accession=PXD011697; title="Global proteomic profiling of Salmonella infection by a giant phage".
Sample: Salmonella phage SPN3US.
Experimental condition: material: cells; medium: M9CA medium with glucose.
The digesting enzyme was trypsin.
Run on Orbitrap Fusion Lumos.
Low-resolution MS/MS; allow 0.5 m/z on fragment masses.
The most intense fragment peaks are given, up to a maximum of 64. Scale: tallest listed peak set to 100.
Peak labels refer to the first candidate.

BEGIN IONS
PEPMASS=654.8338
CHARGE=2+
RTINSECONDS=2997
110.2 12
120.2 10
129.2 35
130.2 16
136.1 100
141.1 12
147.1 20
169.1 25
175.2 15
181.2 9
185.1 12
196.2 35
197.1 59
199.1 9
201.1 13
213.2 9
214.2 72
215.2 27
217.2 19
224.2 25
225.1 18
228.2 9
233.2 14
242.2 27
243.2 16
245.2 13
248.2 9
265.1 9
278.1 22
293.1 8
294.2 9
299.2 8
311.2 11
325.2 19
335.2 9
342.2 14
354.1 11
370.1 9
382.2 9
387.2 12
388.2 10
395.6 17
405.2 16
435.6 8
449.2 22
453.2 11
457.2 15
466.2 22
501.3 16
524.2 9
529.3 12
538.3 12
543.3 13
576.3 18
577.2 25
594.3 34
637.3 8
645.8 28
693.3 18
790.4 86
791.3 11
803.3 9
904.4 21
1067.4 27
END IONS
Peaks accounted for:
147.1  y1
248.2  y2
466.2  y3
594.3  y4
693.3  y5
790.4  y6
395.6  y6^2+
904.4  y7
1067.4  y8
242.2  b2
405.2  b3
129.2  y1-18
449.2  y3-17
576.3  y4-18
577.2  y4-17
224.2  b2-18
387.2  b3-18
501.3  b4-18
214.2  a2
645.8  p-18^2+
136.1  immonium Y
791.3  y6 13C
Suggested sequence: QLYNPVQW(+31.99)TK
Probability correct: 0.90
Molecular formula: C60H89N15O18; Monoisotopic mass: 1307.6510 Da; Precursor error: +1.6 ppm; Share of listed intensity explained: 53%; Bond coverage: 8 of 9; Measured neutral mass: 1307.653 Da